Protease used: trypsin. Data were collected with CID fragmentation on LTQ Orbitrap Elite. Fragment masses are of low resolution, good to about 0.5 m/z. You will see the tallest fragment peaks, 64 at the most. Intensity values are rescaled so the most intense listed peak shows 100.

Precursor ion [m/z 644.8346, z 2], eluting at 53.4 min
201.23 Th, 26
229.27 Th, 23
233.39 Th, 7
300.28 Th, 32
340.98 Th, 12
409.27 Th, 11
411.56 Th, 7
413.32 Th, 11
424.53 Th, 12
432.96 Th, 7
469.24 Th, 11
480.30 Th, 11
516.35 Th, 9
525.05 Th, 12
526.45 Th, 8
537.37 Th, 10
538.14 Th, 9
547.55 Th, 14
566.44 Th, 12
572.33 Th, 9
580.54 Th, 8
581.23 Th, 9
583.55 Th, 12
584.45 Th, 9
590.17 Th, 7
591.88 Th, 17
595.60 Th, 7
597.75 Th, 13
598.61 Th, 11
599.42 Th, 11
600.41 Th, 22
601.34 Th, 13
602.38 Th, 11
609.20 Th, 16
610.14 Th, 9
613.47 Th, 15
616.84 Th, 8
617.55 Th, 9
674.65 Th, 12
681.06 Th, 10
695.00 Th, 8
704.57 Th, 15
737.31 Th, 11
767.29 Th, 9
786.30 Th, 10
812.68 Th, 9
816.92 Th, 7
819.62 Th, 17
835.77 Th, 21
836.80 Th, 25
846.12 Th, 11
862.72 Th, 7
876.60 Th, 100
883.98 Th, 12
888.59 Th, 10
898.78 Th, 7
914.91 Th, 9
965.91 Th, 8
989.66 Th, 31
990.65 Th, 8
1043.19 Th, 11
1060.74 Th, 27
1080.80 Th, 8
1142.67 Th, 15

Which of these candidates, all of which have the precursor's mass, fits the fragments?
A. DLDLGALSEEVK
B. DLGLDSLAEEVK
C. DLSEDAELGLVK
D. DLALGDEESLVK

The answer is D, DLALGDEESLVK.

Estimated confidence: secure
Ion assignments:
704.57,y6
819.62,y7
876.60,y8
989.66,y9
1060.74,y10
229.27,b2
300.28,b3
413.32,b4
1142.67,b11
201.23,a2
990.65,y9 isotope